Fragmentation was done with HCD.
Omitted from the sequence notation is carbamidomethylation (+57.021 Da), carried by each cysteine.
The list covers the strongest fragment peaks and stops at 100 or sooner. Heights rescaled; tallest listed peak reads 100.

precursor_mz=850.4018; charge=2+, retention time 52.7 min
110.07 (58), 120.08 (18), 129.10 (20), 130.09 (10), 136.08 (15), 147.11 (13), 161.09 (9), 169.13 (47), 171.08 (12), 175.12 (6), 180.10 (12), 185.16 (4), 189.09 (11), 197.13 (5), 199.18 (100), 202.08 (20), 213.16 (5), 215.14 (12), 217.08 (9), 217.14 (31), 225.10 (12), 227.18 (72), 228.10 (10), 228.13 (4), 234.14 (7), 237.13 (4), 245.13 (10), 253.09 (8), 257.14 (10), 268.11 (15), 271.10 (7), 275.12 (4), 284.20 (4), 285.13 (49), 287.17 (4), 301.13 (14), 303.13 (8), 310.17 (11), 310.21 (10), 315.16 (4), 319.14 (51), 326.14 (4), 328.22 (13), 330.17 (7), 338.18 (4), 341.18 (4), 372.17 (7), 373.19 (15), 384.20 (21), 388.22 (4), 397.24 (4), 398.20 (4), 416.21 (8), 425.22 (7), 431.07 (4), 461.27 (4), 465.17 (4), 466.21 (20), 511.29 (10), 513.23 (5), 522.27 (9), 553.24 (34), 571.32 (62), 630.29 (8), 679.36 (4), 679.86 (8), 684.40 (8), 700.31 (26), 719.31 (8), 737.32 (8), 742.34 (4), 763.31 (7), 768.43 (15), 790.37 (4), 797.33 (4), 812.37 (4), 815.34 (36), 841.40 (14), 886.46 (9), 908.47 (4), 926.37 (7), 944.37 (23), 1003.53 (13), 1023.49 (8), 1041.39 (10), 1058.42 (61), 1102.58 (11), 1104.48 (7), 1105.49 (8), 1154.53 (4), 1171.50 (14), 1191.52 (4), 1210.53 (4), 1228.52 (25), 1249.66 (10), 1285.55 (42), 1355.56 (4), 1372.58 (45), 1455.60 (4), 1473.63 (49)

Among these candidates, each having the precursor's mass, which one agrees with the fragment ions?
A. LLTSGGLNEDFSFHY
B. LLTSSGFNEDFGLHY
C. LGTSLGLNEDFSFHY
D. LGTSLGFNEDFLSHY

Pick A, LLTSGGLNEDFSFHY. Totals of matched b and y ions: 15 for A, 7 for B, 9 for C and 3 for D.

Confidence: confident
Assigned peaks: {"a2": 199.18, "b2": 227.18, "y8": 1058.42, "Imm-H": 110.07, "y2": 319.14, "y13": 1473.63, "int. FH": 285.13, "y12": 1372.58, "y11": 1285.55, "y6": 815.34, "y4": 553.24, "y5": 700.31, "y10": 1228.52, "y7": 944.37, "int. SGG": 202.08, "y3": 466.21, "Imm-F": 120.08, "Imm-Y": 136.08, "y2-H2O": 301.13, "prec-H2O^2": 841.40, "y9": 1171.50, "b3": 328.22, "int. TS-H2O": 171.08, "int. LT": 215.14, "int. TS": 189.09, "y8-NH3": 1041.39, "b3-H2O": 310.21, "b6-H2O": 511.29, "int. FH-CO": 257.14, "int. TS-CO": 161.09, "int. TSGG": 303.13, "y13^2": 737.32, "int. SFH": 372.17, "y7-H2O": 926.37, "int. LT-H2O": 197.13, "b4-H2O": 397.24, "y12-NH3": 1355.56, "y13-H2O": 1455.60, "int. SGGL": 315.16, "y10-H2O": 1210.53, "int. LN": 228.13, "y6-H2O": 797.33}